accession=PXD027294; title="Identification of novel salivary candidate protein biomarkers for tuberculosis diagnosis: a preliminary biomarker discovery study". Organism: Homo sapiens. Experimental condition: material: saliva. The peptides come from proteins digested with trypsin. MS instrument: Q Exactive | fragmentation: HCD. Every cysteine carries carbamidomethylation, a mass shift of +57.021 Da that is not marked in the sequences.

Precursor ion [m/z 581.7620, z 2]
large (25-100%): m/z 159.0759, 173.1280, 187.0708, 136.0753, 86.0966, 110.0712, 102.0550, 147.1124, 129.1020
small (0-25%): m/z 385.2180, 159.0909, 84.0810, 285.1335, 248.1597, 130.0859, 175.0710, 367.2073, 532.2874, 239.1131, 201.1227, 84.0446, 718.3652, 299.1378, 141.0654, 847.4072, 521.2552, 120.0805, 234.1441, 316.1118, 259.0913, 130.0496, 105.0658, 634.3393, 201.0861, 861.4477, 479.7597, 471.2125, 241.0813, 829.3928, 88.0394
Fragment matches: 84.04 = immonium E-H2O | 84.08 = immonium K-NH3 | 88.04 = a1 | 102.06 = immonium E | 110.07 = immonium H | 120.08 = immonium F | 129.10 = y1-H2O | 130.09 = y1-NH3 | 147.11 = y1 | 159.08 = a2 | 159.09 = immonium W | 187.07 = b2 | 201.09 = int(AE) | 239.11 = int(HT) | 241.08 = int(EE-H2O) | 248.16 = y2 | 259.09 = int(EE) | 285.13 = int(FH) | 316.11 = b3 | 367.21 = y3-H2O | 385.22 = y3 | 471.21 = int(WFH) | 532.29 = y4 | 718.37 = y5 | 829.39 = y6-H2O | 847.41 = y6
Proposed peptide: DAEEWFHTK, probability 99%
Mods: none | Bond coverage: 7 of 8 | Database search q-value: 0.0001 | From protein: Keratin, type I cytoskeletal 13 (KRT13, P13646) | Protein positions: 291-299 | Taxon: Homo sapiens